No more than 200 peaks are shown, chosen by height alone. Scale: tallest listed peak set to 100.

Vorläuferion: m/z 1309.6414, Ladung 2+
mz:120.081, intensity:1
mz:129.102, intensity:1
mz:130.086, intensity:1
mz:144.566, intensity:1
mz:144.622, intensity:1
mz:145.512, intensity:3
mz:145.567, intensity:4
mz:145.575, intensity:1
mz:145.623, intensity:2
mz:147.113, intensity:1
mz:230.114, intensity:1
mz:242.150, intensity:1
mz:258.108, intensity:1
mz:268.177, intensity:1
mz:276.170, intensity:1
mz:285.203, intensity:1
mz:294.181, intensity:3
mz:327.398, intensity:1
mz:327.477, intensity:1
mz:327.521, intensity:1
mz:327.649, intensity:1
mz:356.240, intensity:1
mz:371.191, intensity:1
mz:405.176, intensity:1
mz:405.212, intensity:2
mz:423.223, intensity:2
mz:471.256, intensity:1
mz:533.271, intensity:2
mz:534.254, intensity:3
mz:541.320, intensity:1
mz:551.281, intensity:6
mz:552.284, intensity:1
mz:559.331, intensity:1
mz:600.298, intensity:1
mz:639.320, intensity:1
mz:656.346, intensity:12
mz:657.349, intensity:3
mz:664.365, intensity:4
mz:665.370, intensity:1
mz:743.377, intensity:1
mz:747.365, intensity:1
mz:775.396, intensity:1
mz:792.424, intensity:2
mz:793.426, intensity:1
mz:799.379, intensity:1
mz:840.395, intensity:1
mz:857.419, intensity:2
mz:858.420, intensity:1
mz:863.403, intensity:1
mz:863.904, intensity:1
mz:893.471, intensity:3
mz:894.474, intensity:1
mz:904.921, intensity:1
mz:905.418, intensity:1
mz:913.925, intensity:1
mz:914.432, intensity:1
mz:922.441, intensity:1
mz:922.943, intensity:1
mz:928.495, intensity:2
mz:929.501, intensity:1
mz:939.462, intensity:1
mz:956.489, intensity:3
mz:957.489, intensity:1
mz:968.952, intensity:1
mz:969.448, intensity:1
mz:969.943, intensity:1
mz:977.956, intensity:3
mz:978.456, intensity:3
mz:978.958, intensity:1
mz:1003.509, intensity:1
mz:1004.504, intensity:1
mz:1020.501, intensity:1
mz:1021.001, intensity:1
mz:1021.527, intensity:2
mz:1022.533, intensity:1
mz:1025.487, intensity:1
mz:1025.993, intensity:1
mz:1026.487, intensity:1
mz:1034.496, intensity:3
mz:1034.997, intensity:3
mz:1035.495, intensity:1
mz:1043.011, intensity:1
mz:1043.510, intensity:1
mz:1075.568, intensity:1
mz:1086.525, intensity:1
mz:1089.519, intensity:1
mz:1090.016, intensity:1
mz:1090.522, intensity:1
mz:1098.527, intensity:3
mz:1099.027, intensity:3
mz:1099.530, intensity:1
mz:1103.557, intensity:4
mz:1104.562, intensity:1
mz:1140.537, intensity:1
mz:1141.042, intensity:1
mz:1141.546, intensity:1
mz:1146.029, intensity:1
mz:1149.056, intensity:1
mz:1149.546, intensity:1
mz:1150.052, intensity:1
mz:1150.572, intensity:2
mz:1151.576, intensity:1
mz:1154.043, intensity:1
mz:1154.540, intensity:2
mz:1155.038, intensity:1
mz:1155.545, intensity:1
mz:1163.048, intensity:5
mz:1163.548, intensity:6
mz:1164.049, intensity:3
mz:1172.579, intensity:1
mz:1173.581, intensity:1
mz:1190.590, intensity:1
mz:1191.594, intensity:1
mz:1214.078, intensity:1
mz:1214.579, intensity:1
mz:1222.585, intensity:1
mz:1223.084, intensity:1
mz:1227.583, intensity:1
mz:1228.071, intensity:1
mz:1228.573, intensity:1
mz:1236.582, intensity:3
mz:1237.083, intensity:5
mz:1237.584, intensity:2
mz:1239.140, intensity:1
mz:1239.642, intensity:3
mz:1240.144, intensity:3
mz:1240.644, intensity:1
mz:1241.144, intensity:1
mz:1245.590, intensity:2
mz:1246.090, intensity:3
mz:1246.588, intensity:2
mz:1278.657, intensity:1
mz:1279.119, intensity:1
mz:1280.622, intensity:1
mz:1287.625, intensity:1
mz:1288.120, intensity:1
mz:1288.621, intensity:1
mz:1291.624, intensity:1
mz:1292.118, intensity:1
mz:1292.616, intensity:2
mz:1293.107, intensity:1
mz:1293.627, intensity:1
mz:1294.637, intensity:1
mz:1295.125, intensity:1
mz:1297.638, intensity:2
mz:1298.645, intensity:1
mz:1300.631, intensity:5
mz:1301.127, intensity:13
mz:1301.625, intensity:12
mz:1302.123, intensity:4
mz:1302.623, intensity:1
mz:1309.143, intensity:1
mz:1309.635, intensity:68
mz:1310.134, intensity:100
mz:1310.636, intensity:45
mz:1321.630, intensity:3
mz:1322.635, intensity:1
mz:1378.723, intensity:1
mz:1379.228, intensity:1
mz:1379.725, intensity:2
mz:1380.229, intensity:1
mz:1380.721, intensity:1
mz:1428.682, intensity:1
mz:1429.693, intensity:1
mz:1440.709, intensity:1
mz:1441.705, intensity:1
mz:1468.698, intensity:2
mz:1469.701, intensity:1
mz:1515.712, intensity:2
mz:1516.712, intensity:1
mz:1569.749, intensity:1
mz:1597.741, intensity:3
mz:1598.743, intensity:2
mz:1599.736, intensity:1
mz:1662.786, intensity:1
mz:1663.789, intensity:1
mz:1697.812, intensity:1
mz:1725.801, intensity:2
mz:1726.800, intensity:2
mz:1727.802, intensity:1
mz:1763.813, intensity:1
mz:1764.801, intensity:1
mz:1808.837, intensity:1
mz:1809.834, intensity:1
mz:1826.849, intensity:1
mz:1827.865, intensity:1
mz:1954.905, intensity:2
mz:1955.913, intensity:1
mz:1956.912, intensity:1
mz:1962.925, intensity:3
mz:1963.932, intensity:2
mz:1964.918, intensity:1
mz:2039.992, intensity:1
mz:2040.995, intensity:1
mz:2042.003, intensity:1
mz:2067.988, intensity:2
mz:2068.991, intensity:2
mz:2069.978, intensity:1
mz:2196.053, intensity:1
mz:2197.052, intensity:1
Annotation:
y1 +K	147.113
y2 +F	294.181
y3 +E	423.223
y4 +Q	551.281
y5 +I	664.365
y6 +Q	792.424
y7 +T	893.471
y8 +Q	1021.527
y9 +E	1150.572
y10 +F	1297.638
y11 +M	1428.682
y12 +S	1515.712
y13 +F	1662.786
y16 +SNV	1962.925
y22(2+)	1245.590
b2 +KR	285.203
b3 +A	356.240
b6 +GGA	541.320
b7 +N[Deamidated]	656.346
b8 +S	743.377
b9 +N	857.419
b10 +V	956.489
b11 +F	1103.557
b12 +S	1190.590
b13 +M	1321.630
b14 +F	1468.698
b15 +E	1597.741
b15(2+)	799.379
b16 +Q	1725.801
b16(2+)	863.403
b17 +T	1826.849
b17(2+)	913.925
b18 +Q	1954.905
b18(2+)	977.956
b19 +I	2067.988
b19(2+)	1034.496
b20 +Q	2196.053
b20(2+)	1098.527
b21(2+) +E	1163.048
b22(2+) +F	1236.582
y1-H2O	129.102
y1-NH3	130.086
y2-H2O	276.170
y3-H2O	405.212
y4-H2O	533.271
y4-NH3	534.254
y6-NH3	775.396
y8-NH3	1004.504
y10-NH3	1280.622
b2-NH3	268.177
b7-NH3	639.320
b9-NH3	840.395
b10-NH3	939.462
b11-NH3	1086.525
b12-H2O	1172.579
b17-H2O	1808.837
b17-H2O(2+)	904.921
b18-H2O(2+)	968.952
b19-H2O(2+)	1025.487
b19-NH3(2+)	1025.993
b20-H2O(2+)	1089.519
b20-NH3(2+)	1090.016
b21-H2O(2+)	1154.043
b21-NH3(2+)	1154.540
b22-H2O(2+)	1227.583
b22-NH3(2+)	1228.071
a10	928.495
a11	1075.568
a13	1293.627
a14	1440.709
a15	1569.749
a16	1697.812
a19	2039.992
parent-H2O(2+)	1300.631
parent-NH3(2+)	1301.127
parent(2+)	1309.635
internal-QT	230.114
internal-QI	242.150
internal-EQ	258.108
internal-IQE	371.191
internal-FEQ	405.176
internal-QTQI	471.256
imm F	120.081
y4 isotope	552.284
b7 isotope	657.349
y5 isotope	665.370
y6 isotope	793.426
b9 isotope	858.420
b16(2+) isotope	863.904
y7 isotope	894.474
b17-H2O(2+) isotope	905.418
b17(2+) isotope	914.432
a10 isotope	929.501
b10 isotope	957.489
b18-H2O(2+) isotope	969.448
b18-H2O(2+) 2nd isotope	969.943
b18(2+) isotope	978.456
b18(2+) 2nd isotope	978.958
y8 isotope	1022.533
b19-NH3(2+) isotope	1026.487
b19(2+) isotope	1034.997
b19(2+) 2nd isotope	1035.495
b20-NH3(2+) isotope	1090.522
b20(2+) isotope	1099.027
b20(2+) 2nd isotope	1099.530
b11 isotope	1104.562
y9 isotope	1151.576
b21-NH3(2+) isotope	1155.038
b21-NH3(2+) 2nd isotope	1155.545
b21(2+) isotope	1163.548
b21(2+) 2nd isotope	1164.049
b12-H2O isotope	1173.581
b12 isotope	1191.594
b22-NH3(2+) isotope	1228.573
b22(2+) isotope	1237.083
b22(2+) 2nd isotope	1237.584
y22(2+) isotope	1246.090
y22(2+) 2nd isotope	1246.588
a13 isotope	1294.637
y10 isotope	1298.645
parent-NH3(2+) isotope	1301.625
parent-NH3(2+) 2nd isotope	1302.123
parent-NH3(2+) 3rd isotope	1302.623
parent(2+) isotope	1310.134
parent(2+) 2nd isotope	1310.636
b13 isotope	1322.635
y11 isotope	1429.693
a14 isotope	1441.705
b14 isotope	1469.701
y12 isotope	1516.712
b15 isotope	1598.743
b15 2nd isotope	1599.736
y13 isotope	1663.789
b16 isotope	1726.800
b16 2nd isotope	1727.802
b17-H2O isotope	1809.834
b17 isotope	1827.865
b18 isotope	1955.913
b18 2nd isotope	1956.912
y16 isotope	1963.932
a19 isotope	2040.995
a19 2nd isotope	2042.003
b19 isotope	2068.991
b19 2nd isotope	2069.978
b20 isotope	2197.052
Rank 1: KRAGGAN[Deamidated]SNVFSMFEQTQIQEFK
Probability: 0.99
Calculated monoisotopic mass: 2617.2595 Da
Precursor mass error: +3.3 ppm
Intensity explained: 90%
Source protein: Myosin regulatory light chain 2, ventricular/cardiac muscle isoform (MYL2, P10916)
Protein positions: 8-30
Order not shown by the fragments: G4-A6

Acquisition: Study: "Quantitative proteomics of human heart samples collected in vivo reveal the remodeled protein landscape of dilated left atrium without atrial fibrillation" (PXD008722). In terms of species, the sample is from Homo sapiens. Sample details: material: right atrium biopsy; clinical group: mitral valve regurgitation; fraction: 5. Digestion protease: trypsin. Fragment spectra were generated by HCD and measured on Q Exactive.